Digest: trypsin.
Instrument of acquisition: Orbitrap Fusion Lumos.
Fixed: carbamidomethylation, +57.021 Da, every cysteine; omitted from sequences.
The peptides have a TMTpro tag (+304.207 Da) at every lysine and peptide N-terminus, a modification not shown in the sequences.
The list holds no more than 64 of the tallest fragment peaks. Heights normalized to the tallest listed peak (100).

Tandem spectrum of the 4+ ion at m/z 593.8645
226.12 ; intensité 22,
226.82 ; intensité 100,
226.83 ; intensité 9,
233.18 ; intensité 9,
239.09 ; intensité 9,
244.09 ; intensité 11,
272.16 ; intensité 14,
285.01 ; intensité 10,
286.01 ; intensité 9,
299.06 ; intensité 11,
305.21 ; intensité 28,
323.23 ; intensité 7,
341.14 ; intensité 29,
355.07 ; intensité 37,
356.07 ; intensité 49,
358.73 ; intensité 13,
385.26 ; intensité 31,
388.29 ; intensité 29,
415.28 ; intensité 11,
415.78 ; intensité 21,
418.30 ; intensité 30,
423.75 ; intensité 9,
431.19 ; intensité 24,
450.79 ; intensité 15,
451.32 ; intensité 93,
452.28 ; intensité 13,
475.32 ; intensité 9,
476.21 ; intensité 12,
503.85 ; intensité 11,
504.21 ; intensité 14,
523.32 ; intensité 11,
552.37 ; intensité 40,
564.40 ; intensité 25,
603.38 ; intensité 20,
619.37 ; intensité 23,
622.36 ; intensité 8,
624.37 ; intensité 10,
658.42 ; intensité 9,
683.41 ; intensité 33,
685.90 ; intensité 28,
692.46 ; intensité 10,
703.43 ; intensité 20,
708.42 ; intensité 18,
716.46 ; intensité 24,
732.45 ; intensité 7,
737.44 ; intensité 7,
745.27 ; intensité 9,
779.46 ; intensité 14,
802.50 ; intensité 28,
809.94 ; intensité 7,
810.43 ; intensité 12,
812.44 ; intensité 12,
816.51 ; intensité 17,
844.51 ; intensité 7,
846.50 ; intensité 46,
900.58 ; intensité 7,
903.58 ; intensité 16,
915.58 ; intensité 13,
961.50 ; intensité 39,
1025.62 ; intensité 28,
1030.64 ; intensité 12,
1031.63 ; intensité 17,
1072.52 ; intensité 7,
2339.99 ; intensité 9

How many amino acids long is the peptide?
It has 14 residues.

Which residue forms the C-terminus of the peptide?
Lysine, i.e. K.

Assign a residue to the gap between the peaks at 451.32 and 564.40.
The spacing of 113.08 matches leucine or isoleucine (L/I), whose residue mass is 113.08.

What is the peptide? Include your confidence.
FATADGAKVPELLK, probability 99%

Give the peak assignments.
305.21 -> cleaved tag | 451.32 -> y1 | 452.28 -> b1 | 523.32 -> b2 | 564.40 -> y2 | 624.37 -> b3 | 685.90 -> b8++ | 810.43 -> b5 | 903.58 -> y5

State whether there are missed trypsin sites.
1 missed: after K8.

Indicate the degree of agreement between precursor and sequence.
Using the theoretical m/z of 593.8647, one obtains an error of -0.3 ppm.